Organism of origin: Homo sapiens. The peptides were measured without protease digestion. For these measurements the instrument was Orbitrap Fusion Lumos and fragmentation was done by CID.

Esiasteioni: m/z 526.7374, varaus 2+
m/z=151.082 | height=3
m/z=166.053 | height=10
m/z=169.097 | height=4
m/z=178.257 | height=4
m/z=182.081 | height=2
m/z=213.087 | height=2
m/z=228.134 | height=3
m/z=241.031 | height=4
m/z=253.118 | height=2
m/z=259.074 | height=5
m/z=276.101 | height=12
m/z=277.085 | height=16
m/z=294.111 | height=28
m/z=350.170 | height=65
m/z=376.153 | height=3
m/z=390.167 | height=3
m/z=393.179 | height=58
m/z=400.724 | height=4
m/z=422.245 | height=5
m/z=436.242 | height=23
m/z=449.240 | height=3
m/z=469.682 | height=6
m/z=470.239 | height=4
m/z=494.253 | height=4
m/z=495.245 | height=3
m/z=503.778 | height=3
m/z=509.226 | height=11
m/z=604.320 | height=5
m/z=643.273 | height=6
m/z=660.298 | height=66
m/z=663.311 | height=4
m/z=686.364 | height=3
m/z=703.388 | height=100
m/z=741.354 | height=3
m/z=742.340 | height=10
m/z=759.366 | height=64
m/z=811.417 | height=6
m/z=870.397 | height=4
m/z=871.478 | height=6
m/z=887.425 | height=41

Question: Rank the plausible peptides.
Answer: YPENGVVQM(ox) (prob. 99%)

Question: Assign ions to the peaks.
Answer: 166.053 is y1; 228.134 is internal VQ; 276.101 is y2-H2O; 277.085 is y2-NH3; 294.111 is y2; 376.153 is y3-NH3; 390.167 is b3; 393.179 is y3; 643.273 is b6-NH3; 660.298 is b6; 663.311 is y6; 741.354 is b7-H2O; 742.340 is b7-NH3; 759.366 is b7; 870.397 is b8-NH3; 887.425 is b8
Likely also present: LPQHQVPAY/2 at m/z 526.78, with 182.081 is y1; 253.118 is y2; 350.170 is y3; 449.240 is y4; 604.320 is b5; 703.388 is b6; 871.478 is b8